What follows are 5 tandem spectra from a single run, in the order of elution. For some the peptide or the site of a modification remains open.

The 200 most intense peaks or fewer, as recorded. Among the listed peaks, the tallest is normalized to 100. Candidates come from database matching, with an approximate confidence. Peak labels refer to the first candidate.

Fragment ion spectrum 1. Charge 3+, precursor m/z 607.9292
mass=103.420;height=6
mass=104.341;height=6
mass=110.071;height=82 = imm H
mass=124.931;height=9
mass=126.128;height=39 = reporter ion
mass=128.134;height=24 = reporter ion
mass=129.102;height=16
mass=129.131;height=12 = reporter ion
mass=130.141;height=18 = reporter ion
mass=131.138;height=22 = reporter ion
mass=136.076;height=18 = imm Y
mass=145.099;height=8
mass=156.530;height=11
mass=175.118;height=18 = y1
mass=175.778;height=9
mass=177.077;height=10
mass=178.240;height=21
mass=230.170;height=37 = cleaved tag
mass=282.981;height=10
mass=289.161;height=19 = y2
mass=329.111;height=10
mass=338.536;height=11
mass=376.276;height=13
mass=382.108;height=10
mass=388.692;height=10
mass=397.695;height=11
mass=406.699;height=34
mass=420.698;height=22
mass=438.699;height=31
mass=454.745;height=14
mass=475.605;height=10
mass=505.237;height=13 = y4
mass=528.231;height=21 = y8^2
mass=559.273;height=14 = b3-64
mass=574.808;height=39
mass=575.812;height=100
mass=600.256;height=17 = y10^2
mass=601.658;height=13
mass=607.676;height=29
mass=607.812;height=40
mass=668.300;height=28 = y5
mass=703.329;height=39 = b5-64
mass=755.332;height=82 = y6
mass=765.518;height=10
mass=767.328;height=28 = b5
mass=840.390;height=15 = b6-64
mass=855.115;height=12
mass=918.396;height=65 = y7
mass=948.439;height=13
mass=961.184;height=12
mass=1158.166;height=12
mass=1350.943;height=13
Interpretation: (tmt)-M(ox)MN(deam)GSHYSYSENR, 90%
PTMs: a TMT 6/10/11-plex tag on the N-terminus, oxidation on M1 and deamidation on N3
Precursor neutral mass: 1820.766 Da
Order not shown by the fragments: M1-N3, G4-S5, S10-E11

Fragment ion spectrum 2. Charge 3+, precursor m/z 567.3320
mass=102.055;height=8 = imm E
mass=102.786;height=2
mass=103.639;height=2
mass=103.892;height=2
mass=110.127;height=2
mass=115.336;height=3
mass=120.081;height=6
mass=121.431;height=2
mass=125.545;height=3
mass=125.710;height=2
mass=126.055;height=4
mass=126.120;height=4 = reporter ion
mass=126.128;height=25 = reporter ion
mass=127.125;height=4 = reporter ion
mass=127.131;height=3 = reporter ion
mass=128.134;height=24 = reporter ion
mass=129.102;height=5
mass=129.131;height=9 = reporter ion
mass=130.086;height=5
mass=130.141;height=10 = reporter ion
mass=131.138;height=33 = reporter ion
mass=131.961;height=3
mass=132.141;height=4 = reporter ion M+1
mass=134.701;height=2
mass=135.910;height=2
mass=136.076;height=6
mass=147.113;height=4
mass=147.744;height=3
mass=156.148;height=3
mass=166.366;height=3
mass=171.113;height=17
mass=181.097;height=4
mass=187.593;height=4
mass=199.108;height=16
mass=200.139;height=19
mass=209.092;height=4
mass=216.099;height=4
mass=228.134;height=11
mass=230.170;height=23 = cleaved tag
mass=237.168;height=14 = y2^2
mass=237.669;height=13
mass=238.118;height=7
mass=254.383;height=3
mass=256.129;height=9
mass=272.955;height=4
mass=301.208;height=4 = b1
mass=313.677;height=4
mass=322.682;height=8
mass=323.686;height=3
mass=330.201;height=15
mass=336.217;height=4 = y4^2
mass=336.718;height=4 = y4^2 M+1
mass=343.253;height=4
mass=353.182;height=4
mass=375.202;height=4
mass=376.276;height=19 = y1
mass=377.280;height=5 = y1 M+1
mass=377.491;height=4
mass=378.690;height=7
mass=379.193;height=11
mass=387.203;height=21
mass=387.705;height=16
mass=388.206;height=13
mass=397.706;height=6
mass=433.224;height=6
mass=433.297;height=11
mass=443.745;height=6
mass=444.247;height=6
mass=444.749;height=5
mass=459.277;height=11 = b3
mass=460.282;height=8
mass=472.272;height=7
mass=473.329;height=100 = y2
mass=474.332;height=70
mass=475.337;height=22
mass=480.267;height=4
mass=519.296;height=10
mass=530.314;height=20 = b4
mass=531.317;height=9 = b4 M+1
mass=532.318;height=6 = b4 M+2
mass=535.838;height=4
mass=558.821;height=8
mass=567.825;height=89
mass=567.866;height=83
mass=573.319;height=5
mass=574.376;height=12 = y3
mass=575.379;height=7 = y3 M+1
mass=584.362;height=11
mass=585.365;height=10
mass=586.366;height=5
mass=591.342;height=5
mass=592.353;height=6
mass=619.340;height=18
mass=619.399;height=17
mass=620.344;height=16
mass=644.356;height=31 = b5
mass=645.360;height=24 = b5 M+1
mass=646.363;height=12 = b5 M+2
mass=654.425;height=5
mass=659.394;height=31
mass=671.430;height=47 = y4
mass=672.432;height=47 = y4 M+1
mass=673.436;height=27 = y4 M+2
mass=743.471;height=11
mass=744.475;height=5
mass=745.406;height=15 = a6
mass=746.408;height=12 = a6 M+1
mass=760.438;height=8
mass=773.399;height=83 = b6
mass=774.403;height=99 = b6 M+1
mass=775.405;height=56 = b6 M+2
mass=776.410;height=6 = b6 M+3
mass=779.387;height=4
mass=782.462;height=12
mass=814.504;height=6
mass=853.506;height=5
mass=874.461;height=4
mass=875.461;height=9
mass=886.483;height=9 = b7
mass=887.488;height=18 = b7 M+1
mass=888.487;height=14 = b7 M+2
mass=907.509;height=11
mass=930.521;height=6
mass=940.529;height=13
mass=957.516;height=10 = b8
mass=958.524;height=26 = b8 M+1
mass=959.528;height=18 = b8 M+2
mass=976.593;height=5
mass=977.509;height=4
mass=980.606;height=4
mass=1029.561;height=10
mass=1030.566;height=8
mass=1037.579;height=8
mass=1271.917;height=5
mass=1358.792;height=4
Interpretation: (tmt)-AGTANELAAPTPK(tmt) selected as M+1, 99%
PTMs: a TMT 6/10/11-plex tag on the N-terminus and a TMT 6/10/11-plex tag on K13
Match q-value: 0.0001
Precursor neutral mass: 1698.974 Da (M+1 peak)
Order not shown by the fragments: G2-T3

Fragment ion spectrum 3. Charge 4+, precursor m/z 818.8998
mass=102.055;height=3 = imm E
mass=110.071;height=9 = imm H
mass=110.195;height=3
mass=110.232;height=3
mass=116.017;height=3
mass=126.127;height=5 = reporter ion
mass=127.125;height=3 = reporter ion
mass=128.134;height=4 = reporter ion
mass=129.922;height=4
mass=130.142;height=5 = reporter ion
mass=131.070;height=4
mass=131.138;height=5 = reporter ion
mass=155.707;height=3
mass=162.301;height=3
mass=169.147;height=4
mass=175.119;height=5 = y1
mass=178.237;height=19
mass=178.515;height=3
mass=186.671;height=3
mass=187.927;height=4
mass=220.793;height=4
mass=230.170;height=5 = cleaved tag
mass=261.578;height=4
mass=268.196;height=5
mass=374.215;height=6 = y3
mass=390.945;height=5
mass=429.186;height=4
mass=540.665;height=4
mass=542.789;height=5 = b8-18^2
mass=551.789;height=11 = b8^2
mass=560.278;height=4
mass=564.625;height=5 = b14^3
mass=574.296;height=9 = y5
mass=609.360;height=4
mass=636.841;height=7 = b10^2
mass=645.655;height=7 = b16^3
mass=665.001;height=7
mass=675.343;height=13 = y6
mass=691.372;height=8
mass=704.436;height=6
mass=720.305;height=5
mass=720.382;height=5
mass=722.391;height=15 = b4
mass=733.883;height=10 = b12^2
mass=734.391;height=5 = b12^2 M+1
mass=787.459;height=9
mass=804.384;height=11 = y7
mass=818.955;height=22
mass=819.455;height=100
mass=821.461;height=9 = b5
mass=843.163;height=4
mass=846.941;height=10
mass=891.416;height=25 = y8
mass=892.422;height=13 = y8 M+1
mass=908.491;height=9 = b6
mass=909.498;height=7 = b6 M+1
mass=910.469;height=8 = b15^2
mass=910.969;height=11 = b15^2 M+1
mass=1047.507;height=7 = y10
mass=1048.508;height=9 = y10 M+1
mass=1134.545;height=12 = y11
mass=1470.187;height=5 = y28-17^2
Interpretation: (tmt)-SYIEVSHGLGHGPQQN(deam)GFSGVSETAEAQR, 85%; else (tmt)-SYIEVSHGLGHGPQ(deam)QNGFSGVSETAEAQR, 10%
Same sequence; the site is what is uncertain.
PTMs: a TMT 6/10/11-plex tag on the N-terminus and deamidation on N16
Precursor neutral mass: 3271.570 Da
Order not shown by the fragments: S1-E4, H7-G8, L9-G10, H11-G12, P13-Q14, G17-F18, G20-V21, A25-E26, A27-Q28

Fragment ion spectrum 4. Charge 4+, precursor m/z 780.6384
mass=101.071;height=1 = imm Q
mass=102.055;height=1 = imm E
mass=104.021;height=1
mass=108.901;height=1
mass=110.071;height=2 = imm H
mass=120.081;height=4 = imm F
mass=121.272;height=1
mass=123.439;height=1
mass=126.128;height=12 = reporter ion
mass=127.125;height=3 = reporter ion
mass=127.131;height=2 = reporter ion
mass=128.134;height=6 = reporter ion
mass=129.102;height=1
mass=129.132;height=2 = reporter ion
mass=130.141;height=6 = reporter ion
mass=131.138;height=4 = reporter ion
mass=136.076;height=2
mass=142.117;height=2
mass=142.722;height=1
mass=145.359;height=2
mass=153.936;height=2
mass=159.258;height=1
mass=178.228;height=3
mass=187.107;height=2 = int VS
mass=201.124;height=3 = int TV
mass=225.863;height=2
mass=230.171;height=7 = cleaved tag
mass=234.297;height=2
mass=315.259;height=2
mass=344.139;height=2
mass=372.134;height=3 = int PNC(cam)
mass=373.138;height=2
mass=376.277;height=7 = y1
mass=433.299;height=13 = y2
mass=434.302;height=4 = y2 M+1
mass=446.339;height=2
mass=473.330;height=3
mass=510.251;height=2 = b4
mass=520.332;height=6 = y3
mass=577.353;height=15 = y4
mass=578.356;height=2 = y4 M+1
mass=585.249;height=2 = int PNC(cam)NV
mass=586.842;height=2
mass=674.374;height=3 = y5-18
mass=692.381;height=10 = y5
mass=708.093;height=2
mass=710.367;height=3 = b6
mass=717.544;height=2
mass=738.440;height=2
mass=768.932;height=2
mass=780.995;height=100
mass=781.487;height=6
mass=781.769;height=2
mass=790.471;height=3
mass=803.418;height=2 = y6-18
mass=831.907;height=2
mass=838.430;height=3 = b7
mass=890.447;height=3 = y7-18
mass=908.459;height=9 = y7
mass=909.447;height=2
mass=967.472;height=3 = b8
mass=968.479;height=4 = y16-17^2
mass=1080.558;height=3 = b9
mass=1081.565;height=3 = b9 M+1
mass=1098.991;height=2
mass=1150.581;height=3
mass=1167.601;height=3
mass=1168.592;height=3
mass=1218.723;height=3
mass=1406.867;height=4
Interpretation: IMHQTVQELSPNC(cam)NVSFLLSEDGSGK(tmt), 90%
PTMs: carbamidomethylation on C13 and a TMT 6/10/11-plex tag on K26
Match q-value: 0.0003
Precursor neutral mass: 3118.524 Da
Order not shown by the fragments: I1-Q4, T5-V6, S10-L19, S20-E21

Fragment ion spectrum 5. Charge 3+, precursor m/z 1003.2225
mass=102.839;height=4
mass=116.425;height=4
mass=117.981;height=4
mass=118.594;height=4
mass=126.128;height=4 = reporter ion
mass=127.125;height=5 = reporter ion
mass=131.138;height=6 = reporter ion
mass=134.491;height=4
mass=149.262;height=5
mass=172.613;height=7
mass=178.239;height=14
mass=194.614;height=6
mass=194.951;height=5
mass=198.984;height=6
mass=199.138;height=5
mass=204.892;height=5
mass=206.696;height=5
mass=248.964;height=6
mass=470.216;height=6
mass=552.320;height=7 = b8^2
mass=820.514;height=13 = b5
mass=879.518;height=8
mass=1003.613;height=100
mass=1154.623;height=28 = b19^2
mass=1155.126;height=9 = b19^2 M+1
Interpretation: (tmt)-KVVTYPGELLLQGVHDDVDIVLLQD, 45%
Precursor neutral mass: 3006.646 Da

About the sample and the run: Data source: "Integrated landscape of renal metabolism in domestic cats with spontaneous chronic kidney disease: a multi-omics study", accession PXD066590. The analysed material came from Felis catus. Recorded for this sample: material: kidney medulla. Proteolysis: trypsin. Data were collected on Orbitrap Fusion Lumos.